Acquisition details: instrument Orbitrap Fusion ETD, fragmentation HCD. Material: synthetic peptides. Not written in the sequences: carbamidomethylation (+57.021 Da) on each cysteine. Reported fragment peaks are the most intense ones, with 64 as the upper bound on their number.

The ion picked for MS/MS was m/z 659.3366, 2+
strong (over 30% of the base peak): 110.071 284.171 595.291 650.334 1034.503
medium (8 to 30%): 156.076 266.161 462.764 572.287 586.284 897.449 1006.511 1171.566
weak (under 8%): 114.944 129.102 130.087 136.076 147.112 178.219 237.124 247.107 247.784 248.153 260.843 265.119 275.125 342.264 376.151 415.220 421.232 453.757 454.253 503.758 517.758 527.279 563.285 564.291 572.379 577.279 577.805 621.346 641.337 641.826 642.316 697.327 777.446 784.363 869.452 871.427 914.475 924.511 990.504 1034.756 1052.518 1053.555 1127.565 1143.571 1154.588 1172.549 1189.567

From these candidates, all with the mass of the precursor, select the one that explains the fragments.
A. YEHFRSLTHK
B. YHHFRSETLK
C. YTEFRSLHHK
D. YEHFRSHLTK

C = YTEFRSLHHK. Match counts for b and y ions: 8 for A, 5 for B, 19 for C and 6 for D.

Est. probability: 99%
Annotated peaks: 110.071 immonium H, 129.102 y1-H2O, 130.087 y1-NH3, 136.076 immonium Y, 147.112 y1, 237.124 a2, 247.107 b2-H2O, 265.119 b2, 266.161 y2-H2O, 275.125 HH internal, 284.171 y2, 376.151 b3-H2O, 421.232 y3, 453.757 y7-H2O(2+), 454.253 y7-NH3(2+), 462.764 y7(2+), 517.758 b8(2+), 527.279 y8(2+), 577.279 b9-H2O(2+), 577.805 y9(2+), 586.284 b9(2+), 621.346 y5, 650.334 prec-H2O(2+), 697.327 b5, 777.446 y6, 784.363 b6, 869.452 a7, 897.449 b7, 924.511 y7, 1006.511 a8, 1034.503 b8, 1053.555 y8, 1143.571 a9, 1154.588 y9, 1171.566 b9